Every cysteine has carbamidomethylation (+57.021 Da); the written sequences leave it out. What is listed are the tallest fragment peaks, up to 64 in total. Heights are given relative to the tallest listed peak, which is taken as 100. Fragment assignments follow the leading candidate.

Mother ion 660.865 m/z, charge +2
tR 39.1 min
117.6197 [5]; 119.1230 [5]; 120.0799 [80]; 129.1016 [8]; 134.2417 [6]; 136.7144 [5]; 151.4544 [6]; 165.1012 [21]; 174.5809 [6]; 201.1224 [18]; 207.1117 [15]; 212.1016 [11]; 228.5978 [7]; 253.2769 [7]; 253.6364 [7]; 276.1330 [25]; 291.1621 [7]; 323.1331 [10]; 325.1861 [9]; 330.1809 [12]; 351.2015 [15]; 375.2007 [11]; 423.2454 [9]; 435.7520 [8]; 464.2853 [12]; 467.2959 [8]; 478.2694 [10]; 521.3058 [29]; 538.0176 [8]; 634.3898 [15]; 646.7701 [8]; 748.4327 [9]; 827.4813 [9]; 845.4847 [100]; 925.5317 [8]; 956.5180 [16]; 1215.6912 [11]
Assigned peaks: 845.48: y8, 120.08: F immonium, 521.31: y5, 276.13: int. FQ, 201.12: b2, 956.52: y9-NH3, 351.20: y3, 634.39: y6, 330.18: b3-H2O, 464.29: y4, 375.20: int. GLGF, 212.10: int. PN, 748.43: y7, 423.25: y8(2+), 325.19: int. PNI, 129.10: y1-H2O
Candidates, best first:
1) LSFQPNIGLGFK (prob. 0.99)
Elemental formula: C63H97N15O16
Matched intensity: 68%
Cleavages seen: 7 of 11
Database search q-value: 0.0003
Protein match: PorV/PorQ family protein (Fjoh_0288, A5FN94)
Order not shown by the fragments: L1-S2, F3-Q4, G10-K12

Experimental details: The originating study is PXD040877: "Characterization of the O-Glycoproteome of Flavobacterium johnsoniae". The analysed material came from Flavobacterium johnsoniae UW101. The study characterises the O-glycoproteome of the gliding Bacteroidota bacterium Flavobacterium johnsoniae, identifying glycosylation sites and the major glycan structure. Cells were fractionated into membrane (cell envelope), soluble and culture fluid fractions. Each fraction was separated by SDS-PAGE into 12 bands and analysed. The sample: strain: UW101; material: soluble fraction; extract: SDS-PAGE gel bands, trypsin digest. The enzyme used for digestion was trypsin. The mass spectrometer was Orbitrap Fusion Lumos.